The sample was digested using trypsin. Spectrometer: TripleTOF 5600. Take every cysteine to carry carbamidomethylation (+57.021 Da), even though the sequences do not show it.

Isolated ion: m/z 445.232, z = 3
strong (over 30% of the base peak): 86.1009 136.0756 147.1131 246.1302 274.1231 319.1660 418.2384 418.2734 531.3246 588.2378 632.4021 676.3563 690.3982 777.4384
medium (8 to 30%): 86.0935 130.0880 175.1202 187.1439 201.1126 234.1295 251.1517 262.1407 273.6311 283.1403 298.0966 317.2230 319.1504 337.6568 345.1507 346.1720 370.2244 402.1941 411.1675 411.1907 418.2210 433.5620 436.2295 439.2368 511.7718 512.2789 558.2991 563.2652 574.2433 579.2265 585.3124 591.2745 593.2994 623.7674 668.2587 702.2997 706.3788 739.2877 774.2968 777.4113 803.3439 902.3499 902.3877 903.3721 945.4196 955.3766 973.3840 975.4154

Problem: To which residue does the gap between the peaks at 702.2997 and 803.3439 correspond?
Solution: The distance between the peaks is 101.0442, which fits the residue mass of threonine (T), 101.0477.

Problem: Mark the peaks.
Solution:
- y1 +K, 147.1131
- y3 +GI, 317.2230
- y4 +T, 418.2734
- y6 +TL, 632.4021
- b2 +LH, 251.1517
- b4 +CY, 574.2433
- b5 +Q, 702.2997
- b6 +T, 803.3439
- y1-NH3, 130.0880
- p-H2O^3, 439.2368
- L/I immonium, 86.0935
- Y immonium, 136.0756

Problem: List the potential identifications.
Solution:
* LHCYQTLTGIK, 0.99

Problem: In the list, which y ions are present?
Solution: y1, y3, y4 and y6.